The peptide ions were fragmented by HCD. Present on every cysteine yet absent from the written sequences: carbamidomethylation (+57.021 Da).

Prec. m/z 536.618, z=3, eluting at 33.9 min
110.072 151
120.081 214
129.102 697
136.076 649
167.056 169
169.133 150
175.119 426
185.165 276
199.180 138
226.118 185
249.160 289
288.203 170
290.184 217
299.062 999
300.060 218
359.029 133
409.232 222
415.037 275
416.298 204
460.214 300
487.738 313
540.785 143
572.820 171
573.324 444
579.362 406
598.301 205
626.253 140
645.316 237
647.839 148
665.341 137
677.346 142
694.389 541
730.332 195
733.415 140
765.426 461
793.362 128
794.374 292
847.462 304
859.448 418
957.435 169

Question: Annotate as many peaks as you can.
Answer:
* 136.08 = imm(Y)
* 175.12 = y1
* 288.20 = y2
* 290.18 = y4^2
* 416.30 = y3
* 540.79 = y9^2
* 579.36 = y4
* 598.30 = y10^2
* 647.84 = y11^2
* 694.39 = y5
* 730.33 = b7
* 765.43 = y6

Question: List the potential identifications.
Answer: ANKVDSDLADYKLR (99%)

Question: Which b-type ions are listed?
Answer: b7.

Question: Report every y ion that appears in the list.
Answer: y1, y2, y3, y4, y5, y6, y9, y10 and y11.

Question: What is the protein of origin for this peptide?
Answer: Phosphatidylinositol polyphosphate 5-phosphatase type IV (INPP5E, Q9NRR6), residues 209 to 222.